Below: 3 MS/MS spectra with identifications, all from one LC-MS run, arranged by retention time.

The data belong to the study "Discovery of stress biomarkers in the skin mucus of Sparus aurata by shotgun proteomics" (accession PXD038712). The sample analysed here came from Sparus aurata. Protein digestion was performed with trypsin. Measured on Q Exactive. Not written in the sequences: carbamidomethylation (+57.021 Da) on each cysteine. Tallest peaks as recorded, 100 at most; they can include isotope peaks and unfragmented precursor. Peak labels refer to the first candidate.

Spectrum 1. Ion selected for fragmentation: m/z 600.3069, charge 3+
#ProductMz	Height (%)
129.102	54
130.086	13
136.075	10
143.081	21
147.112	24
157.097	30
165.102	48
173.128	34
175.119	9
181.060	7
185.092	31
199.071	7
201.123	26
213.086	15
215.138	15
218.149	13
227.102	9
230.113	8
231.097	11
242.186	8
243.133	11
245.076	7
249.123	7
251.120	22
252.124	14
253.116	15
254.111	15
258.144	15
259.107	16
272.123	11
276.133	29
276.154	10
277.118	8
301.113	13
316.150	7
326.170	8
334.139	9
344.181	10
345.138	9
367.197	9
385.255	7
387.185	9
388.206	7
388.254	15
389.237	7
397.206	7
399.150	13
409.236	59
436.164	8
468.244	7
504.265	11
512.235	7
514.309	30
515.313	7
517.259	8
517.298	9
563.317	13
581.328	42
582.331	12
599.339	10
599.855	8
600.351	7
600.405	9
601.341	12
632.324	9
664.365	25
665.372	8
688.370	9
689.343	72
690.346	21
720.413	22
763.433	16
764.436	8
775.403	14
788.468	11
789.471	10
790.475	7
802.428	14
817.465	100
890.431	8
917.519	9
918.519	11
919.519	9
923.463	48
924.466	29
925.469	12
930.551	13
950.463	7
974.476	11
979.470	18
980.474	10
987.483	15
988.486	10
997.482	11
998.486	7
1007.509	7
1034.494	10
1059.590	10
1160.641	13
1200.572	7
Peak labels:
- 147.112: y1 +K
- 276.154: y2 +E
- 389.237: y3 +I
- 504.265: y4 +D
- 632.324: y5 +Q
- 689.343: y6 +G
- 802.428: y7 +L
- 974.476: y9 +GD
- 1200.572: y11 +PE
- 245.076: b2 +ED
- 997.482: b9
- 129.102: y1-H2O
- 130.086: y1-NH3
- 258.144: y2-H2O
- 468.244: b4-H2O
- 581.328: b5-H2O
- 979.470: b9-H2O
- 582.331: b5-H2O 13C
- 690.346: y6 13C
- 980.474: b9-H2O 13C
- 998.486: b9 13C
Sequence: EDLKLPEGDLGQDIEK (prob. 0.99)
Precursor error: -0.4 ppm
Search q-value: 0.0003
Protein: Eukaryotic translation initiation factor 5A (eif5a2, A0A671YVD4)
Observed mass: 1797.899 Da
Probable co-eluting peptide: SPSILETLTHTQTPDSSSPNRK, charge 4, m/z 599.81; its peaks: b2 185.092, b3 272.123, y4 514.309, y5 601.341, y6 688.370, y7 775.403, y8 890.431, y9 987.483

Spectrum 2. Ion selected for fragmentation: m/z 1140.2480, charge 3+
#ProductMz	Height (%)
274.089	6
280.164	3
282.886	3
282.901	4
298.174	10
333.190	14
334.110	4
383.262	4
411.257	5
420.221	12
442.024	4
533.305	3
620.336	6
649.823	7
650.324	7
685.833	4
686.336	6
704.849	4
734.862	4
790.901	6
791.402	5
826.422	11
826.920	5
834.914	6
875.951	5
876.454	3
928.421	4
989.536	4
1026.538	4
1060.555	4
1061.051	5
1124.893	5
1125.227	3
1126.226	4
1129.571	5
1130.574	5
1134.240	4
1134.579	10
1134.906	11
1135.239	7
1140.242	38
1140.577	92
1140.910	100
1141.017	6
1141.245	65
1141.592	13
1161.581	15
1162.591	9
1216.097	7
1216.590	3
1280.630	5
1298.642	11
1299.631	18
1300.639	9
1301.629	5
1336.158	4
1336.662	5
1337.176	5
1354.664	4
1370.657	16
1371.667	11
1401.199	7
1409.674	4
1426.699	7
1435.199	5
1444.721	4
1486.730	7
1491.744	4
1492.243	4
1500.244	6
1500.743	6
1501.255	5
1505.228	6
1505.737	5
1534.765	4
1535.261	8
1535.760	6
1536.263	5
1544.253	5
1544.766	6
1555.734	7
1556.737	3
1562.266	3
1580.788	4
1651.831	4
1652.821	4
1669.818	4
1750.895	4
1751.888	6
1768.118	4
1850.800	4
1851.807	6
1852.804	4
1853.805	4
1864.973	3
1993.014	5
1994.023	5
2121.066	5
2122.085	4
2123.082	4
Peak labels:
- 333.190: y2 +WK
- 420.221: y3 +S
- 533.305: y4 +L
- 620.336: y5 +S
- 989.536: y8 +QLQ
- 1161.581: y10 +GD
- 1298.642: y11 +H
- 649.823: y11++
- 1426.699: y12 +Q
- 1555.734: y13 +E
- 834.914: y14++ +L
- 1060.555: y19++
- 298.174: b3 +SPL
- 411.257: b4 +L
- 1299.631: b11
- 1370.657: b12 +A
- 685.833: b12++
- 1580.788: b14 +PL
- 790.901: b14++
- 1651.831: b15 +A
- 826.422: b15++
- 1750.895: b16 +V
- 875.951: b16++
- 1993.014: b18 +LE
- 2121.066: b19 +Q
- 1129.571: b20++ +H
- 1336.158: b24++
- 1500.244: b27++ +QSL
- 1280.630: y11-H2O
- 1409.674: y12-NH3
- 704.849: y12-H2O++
- 280.164: b3-H2O
- 1534.765: b28-H2O++
- 383.262: a4
- 1134.240: precursor-H2O+++
- 1134.579: precursor-NH3+++
- 1140.242: precursor+++
- 650.324: y11++ 13C
- 686.336: b12++ 13C
- 791.402: b14++ 13C
- 826.920: b15++ 13C
- 876.454: b16++ 13C
- 1061.051: y19++ 13C
- 1134.906: precursor-NH3+++ 13C
- 1135.239: precursor-NH3+++ 13C2
- 1140.577: precursor+++ 13C
- 1140.910: precursor+++ 13C2
- 1141.245: precursor+++ 13C3
- 1162.591: y10 13C
- 1300.639: b11 13C
- 1336.662: b24++ 13C
- 1371.667: b12 13C
- 1500.743: b27++ 13C
- 1501.255: b27++ 13C2
- 1535.261: b28-H2O++ 13C
- 1535.760: b28-H2O++ 13C2
- 1536.263: b28-H2O++ 13C3
- 1556.737: y13 13C
- 1652.821: b15 13C
- 1751.888: b16 13C
- 1994.023: b18 13C
- 2122.085: b19 13C
- 2123.082: b19 13C2
Sequence: SPLLWDTSRQDAPLAVLEQHGDQLQSLSWK (prob. 0.99)
Precursor error: -2.8 ppm
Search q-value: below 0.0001
Protein: Coronin (CORO7, A0A671Y994)
Observed mass: 3417.722 Da

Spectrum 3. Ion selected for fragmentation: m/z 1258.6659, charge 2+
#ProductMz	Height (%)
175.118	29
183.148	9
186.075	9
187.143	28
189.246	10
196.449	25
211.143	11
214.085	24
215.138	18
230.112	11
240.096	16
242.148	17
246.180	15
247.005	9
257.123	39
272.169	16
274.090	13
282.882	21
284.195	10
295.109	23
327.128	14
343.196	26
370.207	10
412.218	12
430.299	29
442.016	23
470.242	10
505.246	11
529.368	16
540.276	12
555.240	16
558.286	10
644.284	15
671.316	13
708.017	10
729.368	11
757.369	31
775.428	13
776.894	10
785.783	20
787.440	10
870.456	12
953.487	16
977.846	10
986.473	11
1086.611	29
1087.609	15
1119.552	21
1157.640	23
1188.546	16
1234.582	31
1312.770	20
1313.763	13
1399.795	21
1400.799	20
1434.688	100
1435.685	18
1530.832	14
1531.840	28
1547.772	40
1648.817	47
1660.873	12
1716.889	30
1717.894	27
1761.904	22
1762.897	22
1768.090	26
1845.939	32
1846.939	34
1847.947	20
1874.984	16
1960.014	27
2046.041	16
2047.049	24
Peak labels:
- 246.180: y2 +VK
- 430.299: y4 +AI
- 529.368: y5 +V
- 1312.770: y12
- 1399.795: y13 +S
- 1530.832: y14 +M
- 1716.889: y16 +GE
- 1845.939: y17 +E
- 2046.041: y19 +SI
- 215.138: b2 +TL
- 343.196: b3 +Q
- 558.286: b5 +QS
- 986.473: b9
- 540.276: b5-H2O
- 187.143: a2
- 284.195: internal-LVA
- 370.207: internal-LQQ
- 1313.763: y12 13C
- 1400.799: y13 13C
- 1717.894: y16 13C
- 1846.939: y17 13C
- 1847.947: y17 13C2
- 2047.049: y19 13C
Sequence: TLQQSIEGEMSGELEELLVAIVK (prob. 0.99)
Precursor error: +3.2 ppm
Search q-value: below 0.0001
Protein: Annexin (ANXA3, A0A671XI51)
Observed mass: 2515.317 Da